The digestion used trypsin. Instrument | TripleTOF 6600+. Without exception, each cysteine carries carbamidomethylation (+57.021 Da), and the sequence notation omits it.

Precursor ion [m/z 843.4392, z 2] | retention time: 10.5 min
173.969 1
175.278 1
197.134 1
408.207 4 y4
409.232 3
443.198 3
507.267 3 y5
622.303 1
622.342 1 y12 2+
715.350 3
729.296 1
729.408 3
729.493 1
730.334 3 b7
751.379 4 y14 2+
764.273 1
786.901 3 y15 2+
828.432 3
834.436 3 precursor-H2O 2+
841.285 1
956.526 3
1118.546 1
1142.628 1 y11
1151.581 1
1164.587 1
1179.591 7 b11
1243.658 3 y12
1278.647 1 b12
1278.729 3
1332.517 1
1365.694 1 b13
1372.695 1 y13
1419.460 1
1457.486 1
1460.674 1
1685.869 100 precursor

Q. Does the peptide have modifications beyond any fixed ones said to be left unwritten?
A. No modification to report.

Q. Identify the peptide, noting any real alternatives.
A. LAEETADIKHAVSSSK
Estimated probability: 0.99
Competing matches: none

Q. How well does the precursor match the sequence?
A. Theory gives m/z 843.4389; the error is then +0.4 ppm.